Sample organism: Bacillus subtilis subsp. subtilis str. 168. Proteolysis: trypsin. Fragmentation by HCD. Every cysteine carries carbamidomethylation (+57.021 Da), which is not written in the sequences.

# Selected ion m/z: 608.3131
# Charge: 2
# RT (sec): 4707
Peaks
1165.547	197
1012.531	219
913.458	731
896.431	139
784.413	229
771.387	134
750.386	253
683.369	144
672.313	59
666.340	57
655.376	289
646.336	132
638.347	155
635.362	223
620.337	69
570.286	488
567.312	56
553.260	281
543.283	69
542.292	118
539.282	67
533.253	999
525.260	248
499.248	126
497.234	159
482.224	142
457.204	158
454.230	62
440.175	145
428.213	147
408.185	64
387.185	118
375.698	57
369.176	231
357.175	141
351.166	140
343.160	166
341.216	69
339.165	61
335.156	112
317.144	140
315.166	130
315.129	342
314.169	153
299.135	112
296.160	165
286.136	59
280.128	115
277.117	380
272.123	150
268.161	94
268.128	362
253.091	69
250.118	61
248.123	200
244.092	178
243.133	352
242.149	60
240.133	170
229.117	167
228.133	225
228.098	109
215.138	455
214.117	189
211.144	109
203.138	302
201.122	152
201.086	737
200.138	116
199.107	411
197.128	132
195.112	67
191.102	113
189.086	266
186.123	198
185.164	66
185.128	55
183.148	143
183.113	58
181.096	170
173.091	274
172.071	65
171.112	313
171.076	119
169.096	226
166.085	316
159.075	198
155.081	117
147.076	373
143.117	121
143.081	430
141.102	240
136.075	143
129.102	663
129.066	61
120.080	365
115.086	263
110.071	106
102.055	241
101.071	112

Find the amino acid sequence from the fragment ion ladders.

The precursor at m/z 608.3131, charge 2+, has a neutral mass of 1214.612 Da.

y series read C-terminus first; origin at water plus a proton (19.018):
y ion 147.076: +128.058 = possibly Q, or A + G
y ion 248.123: +101.047 = T
y ion 335.156: +87.033 = S
y ion 533.253: +198.097 = possibly P + T
y ion 646.336: +113.083 = L/I
From the final y ion to the whole peptide (MH+): 569.28 = an open gap

Take a proton (1.007) as the start and read the b series from the N-terminus:
b2 143.081: +142.074 = a gap consistent with A + A
b3 214.117: +71.036 = A
b4 343.160: +129.043 = E
b5 457.204: +114.044 = N
b6 570.286: +113.082 = L/I
b7 683.369: +113.083 = L/I

Combined: [142.074]AENLL[198.097]ST[128.058]. These steps give only the mass of each gap. Mass does not tell L from I, so L stands for either.

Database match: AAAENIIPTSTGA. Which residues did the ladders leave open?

AA weighs 142.074, for the gap of 142.074.
PT weighs 198.100, for the gap of 198.097.
GA weighs 128.059, for the gap of 128.058.
Peptide mass: 1214.614 Da (calculated).

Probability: 0.99
Ion assignments: 102.055 = imm(E); 115.086 = a2; 129.066 = y2-H2O; 143.081 = b2; 147.076 = y2; 186.123 = a3; 214.117 = b3; 248.123 = y3; 268.128 = internal PTS-H2O; 272.123 = internal AAE; 286.136 = internal PTS; 315.129 = internal AEN; 315.166 = a4; 317.144 = y4-H2O; 335.156 = y4; 339.165 = internal ENI-H2O; 341.216 = internal NII; 343.160 = b4; 357.175 = internal ENI; 387.185 = internal PTST; 428.213 = internal AENI; 440.175 = b5-NH3; 457.204 = b5; 533.253 = y6; 542.292 = a6; 553.260 = b6-NH3; 570.286 = b6; 646.336 = y7; 655.376 = a7; 666.340 = b7-NH3; 683.369 = b7